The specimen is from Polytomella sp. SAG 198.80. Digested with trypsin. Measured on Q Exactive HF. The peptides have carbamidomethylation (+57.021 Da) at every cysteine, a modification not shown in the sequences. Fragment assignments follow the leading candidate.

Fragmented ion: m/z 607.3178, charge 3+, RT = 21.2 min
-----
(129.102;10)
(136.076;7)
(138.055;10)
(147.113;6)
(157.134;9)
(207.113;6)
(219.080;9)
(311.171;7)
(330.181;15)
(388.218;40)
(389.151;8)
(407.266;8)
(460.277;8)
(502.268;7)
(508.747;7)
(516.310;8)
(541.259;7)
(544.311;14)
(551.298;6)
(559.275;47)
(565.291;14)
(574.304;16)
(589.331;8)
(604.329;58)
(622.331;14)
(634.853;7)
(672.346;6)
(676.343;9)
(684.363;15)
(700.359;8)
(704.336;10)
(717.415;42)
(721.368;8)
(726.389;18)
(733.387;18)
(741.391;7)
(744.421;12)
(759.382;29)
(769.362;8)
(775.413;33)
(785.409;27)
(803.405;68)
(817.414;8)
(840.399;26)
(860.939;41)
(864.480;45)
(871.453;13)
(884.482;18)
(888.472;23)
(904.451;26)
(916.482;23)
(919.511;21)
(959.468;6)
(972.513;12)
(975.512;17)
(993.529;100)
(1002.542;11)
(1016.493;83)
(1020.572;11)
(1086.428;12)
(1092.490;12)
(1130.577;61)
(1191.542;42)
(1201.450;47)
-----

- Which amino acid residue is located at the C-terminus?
  Lysine, K.

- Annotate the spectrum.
  147.113 y1 +K, 388.218 y4 +PSG, 516.310 y5 +K, 744.421 y7 +DL, 904.451 y8 +C, 817.414 y14^2+, 860.939 y15^2+ +S, 559.275 b5, 803.405 b7 +PF, 916.482 b8 +L, 1191.542 b10 +CD, 129.102 y1-H2O, 574.304 y10-NH3^2+, 622.331 y11-H2O^2+, 541.259 b5-H2O

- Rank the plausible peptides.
  VSDRTPFLCDLKPSGK (firm)
Probable co-eluting peptide: AM[+15.9949]EFIGSAIEK/2 at m/z 606.30, with 219.080 b2, 460.277 y4, 604.329 y6, 717.415 y7, 864.480 y8